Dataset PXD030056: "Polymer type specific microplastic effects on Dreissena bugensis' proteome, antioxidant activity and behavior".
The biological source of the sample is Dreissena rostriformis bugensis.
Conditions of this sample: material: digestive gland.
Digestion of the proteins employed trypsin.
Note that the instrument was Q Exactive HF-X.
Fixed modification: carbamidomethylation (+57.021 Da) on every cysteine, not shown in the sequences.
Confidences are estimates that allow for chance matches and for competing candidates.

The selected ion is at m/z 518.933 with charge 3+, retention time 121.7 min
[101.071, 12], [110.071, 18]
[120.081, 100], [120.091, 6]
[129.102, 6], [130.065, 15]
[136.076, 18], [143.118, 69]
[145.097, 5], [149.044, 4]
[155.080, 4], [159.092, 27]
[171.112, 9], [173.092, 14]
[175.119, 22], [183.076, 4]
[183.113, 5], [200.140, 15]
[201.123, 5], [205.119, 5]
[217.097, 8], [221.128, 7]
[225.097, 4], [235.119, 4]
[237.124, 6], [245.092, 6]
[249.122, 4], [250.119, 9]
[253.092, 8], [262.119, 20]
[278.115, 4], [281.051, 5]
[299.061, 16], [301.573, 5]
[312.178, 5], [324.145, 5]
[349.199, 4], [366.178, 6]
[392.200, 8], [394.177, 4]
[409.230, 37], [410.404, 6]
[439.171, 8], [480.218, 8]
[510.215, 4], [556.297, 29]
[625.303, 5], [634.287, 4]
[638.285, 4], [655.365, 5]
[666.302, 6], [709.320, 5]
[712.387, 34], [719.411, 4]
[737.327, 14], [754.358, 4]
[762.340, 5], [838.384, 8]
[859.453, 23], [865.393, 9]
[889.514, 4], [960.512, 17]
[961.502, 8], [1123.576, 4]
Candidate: GIFNYTFGVFPHR
How sure: high, 99%
Modifications: none
Chemical formula: C76H103N19O17
Matched intensity: 60%
Backbone bonds with an ion: 10 of 12
Precursor neutral mass: 1553.777 Da
Order not shown by the fragments: G1-I2, F3-N4
Fragment matches: 120.081 imm(F), 143.118 a2, 409.230 y3, 712.387 y6, 556.297 y4, 859.453 y7, 175.119 y1, 262.119 internal FN, 110.071 imm(H), 136.076 imm(Y), 960.512 y8, 250.119 internal NY-CO, 171.112 b2, 392.200 y3-NH3, 221.128 internal TF-CO, 312.178 y2, 205.119 y3^2+, 655.365 y5, 1123.576 y9, 278.115 internal NY, 235.119 internal PH, 249.122 internal TF